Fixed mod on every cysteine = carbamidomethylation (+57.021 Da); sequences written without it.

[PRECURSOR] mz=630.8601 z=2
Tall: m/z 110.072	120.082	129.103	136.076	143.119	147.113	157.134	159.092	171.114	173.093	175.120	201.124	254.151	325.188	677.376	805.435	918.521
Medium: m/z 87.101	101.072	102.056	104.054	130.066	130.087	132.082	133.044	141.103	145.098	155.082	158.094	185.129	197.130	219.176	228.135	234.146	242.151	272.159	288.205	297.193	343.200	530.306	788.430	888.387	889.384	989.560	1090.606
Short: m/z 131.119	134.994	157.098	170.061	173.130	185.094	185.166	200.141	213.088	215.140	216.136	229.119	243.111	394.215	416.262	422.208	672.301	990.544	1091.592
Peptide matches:
* GITALQFNQLR [0.99]
Mods: none | Chemical formula: C56H93N17O16 | Calculated monoisotopic mass: 1259.6986 Da | Error: +5.6 ppm | Explained intensity: 55% | Bonds covered: 9 of 10 | Protein: Large ribosomal subunit protein uL10 (rplJ, Q1Q130) | Residues: 30-40 | Protein's organism: Kuenenia stuttgartiensis | Precursor neutral mass: 1259.706 Da
Explained peaks:
101.072  Imm-Q
120.082  Imm-F
143.119  a2
145.098  int TA-28
155.082  int TA-18
157.134  int AL-28
158.094  y1-17
171.114  b2
173.093  int TA
175.120  y1
185.129  int AL
197.130  int IT-18
215.140  int IT
242.151  int LQ
243.111  int NQ
254.151  b3-18
272.159  b3
288.205  y2
325.188  b4-18
343.200  b4
416.262  y3
530.306  y4
677.376  y5
805.435  y6
918.521  y7
989.560  y8
1090.606  y9

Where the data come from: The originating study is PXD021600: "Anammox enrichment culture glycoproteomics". Species in the dataset: Candidatus Kuenenia stuttgartensis and Candidatus Brocadia sapporoensis. Experimental condition: material: enrichment culture biomass. Protease: trypsin. Spectra were recorded on Q Exactive using HCD fragmentation.